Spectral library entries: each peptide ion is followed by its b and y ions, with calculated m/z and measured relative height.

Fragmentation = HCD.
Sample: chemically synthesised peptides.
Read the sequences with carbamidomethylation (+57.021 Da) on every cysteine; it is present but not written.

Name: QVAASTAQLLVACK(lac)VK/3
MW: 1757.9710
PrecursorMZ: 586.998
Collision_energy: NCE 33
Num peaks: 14
147.113 78 y1
228.134 25 b2
246.181 31 y2
299.171 13 b3
370.208 14 b4
446.297 31 y3
457.241 12 b5
558.288 17 b6
629.325 22 b7
757.384 100 b8
776.433 9 y6
870.468 47 b9
983.552 7 b10
1130.660 20 y9

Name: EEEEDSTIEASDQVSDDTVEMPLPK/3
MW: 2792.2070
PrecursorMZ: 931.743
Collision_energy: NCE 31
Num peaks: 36
147.113 22 y1
244.166 100 y2
259.092 21 b2
357.250 3 y3
388.135 7 b3
454.302 58 y4
515.268 6 y9++
517.178 7 b4
572.781 3 y10++
585.343 34 y5
616.297 1 y11++
632.205 3 b5
714.385 25 y6
719.237 4 b6
813.454 22 y7
820.284 10 b7
830.890 1 y15++
866.409 5 y16++
914.502 17 y8
930.930 1 y17++
933.368 8 b8
1029.529 15 y9
1062.411 6 b9
1081.512 2 y20++
1133.448 4 b10
1144.555 19 y10
1203.547 2 y22++
1220.480 1 b11
1231.588 63 y11
1330.656 16 y12
1335.507 2 b12
1458.714 1 y13
1463.566 2 b13
1573.741 3 y14
1660.773 1 y15
1731.811 1 y16

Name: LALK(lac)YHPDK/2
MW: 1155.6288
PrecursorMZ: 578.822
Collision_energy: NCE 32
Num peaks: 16
147.113 74 y1
185.128 96 b2
262.140 29 y2
298.213 9 b3
330.161 32 y5++
359.193 100 y3
430.219 36 y6++
486.761 47 y7++
496.251 20 y4
498.329 18 b4
522.280 27 y8++
659.315 69 y5
798.451 1 b6
859.431 36 y6
972.515 63 y7
1043.552 33 y8

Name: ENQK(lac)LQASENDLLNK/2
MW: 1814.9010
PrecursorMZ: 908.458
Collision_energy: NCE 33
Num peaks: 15
147.113 39 y1
244.093 15 b2
261.156 55 y2
372.151 34 b3
374.240 28 y3
487.324 27 y4
572.267 44 b4
602.351 28 y5
685.352 16 b5
716.394 23 y6
932.468 80 y8
1003.505 100 y9
1131.564 82 y10
1244.648 87 y11
1444.764 15 y12